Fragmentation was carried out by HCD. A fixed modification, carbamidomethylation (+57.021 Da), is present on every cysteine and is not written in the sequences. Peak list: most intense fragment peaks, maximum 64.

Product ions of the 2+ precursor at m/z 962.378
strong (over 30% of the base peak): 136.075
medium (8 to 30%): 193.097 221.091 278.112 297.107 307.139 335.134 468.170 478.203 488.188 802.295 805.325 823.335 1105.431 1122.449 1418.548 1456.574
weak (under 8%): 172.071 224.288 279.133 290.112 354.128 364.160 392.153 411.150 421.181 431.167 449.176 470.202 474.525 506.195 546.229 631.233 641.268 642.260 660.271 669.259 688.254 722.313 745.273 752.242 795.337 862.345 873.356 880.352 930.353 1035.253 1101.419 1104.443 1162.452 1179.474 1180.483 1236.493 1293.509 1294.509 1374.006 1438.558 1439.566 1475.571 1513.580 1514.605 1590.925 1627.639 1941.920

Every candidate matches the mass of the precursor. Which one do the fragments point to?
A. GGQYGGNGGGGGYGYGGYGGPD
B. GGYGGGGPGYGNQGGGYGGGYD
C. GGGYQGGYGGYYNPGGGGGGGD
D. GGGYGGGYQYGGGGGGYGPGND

The answer is B, GGYGGGGPGYGNQGGGYGGGYD.

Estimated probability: 99%
Peak identities:
136.075: immonium Y
172.071: internal-GN
193.097: internal-GY-CO
221.091: internal-GY
278.112: b3
297.107: y2
307.139: a4
335.134: b4
354.128: y3
364.160: a5
392.153: b5
411.150: y4
421.181: a6
431.167: b6-H2O
449.176: b6
468.170: y5
478.203: a7
488.188: b7-H2O
506.195: b7
631.233: y6
642.260: b9-H2O
660.271: b9
688.254: y7
745.273: y8
795.337: a10
802.295: y9
805.325: b10-H2O
823.335: b10
862.345: b11-H2O
880.352: b11
930.353: y10
1101.419: y12
1104.443: b13-H2O
1105.431: b13-NH3
1122.449: b13
1162.452: b14-NH3
1179.474: b14
1180.483: b14 13C
1236.493: b15
1293.509: b16
1294.509: b16 13C
1418.548: y15
1438.558: b17-H2O
1439.566: b17-NH3
1456.574: b17
1475.571: y16
1627.639: b20